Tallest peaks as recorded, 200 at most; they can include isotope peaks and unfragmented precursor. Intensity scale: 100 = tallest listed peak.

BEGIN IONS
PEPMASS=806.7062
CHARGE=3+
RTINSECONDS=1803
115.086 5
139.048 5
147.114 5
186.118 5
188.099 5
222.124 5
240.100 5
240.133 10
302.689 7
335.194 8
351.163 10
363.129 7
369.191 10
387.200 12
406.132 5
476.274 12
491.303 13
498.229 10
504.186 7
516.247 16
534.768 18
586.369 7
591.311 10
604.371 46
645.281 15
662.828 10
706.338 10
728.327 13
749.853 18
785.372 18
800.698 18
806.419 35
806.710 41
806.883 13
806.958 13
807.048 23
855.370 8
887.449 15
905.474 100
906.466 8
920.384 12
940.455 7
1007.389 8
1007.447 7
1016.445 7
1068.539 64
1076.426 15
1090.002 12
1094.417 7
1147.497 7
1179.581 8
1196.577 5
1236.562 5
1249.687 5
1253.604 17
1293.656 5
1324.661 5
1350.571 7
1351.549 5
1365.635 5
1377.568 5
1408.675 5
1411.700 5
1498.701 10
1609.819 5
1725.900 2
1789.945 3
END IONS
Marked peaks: 147.114 is y1, 335.194 is y3, 491.303 is y4, 604.371 is y5, 302.689 is y5 2+, 905.474 is y8, 1068.539 is y9, 534.768 is y9 2+, 1196.577 is y10, 1253.604 is y11, 1324.661 is y12, 662.828 is y12 2+, 1411.700 is y13, 706.338 is y13 2+, 1498.701 is y14, 749.853 is y14 2+, 1016.445 is y18 2+, 1090.002 is y19 2+, 240.133 is b2, 387.200 is b3, 516.247 is b4, 645.281 is b5, 920.384 is b7, 1350.571 is b12, 586.369 is y5-H2O, 887.449 is y8-H2O, 1179.581 is y10-NH3, 1236.562 is y11-NH3, 1007.447 is y18-H2O 2+, 222.124 is b2-H2O, 369.191 is b3-H2O, 498.229 is b4-H2O, 728.327 is b6-CH4SO, 1076.426 is b9-H2O, 785.372 is p-CH4SO 3+, 800.698 is p-H2O 3+, 363.129 is internal-M[Oxidation]QS
Sequence: [Gln->pyro-Glu]-QKFEEM[Oxidation]QSSAGQYGEDLRSTK - strong
Modifications: cyclisation to pyroglutamate on the N-terminus and oxidation on M6; Monoisotopic mass: 2417.0805 Da; Precursor mass error: +6.7 ppm; Share of listed intensity explained: 67%; Backbone bonds with an ion: 15 of 20; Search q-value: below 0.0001

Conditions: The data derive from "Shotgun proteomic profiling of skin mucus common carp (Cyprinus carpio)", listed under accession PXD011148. Sample from Cyprinus carpio. Proteolysis was carried out with trypsin. Mass spectrometer used: TripleTOF 5600.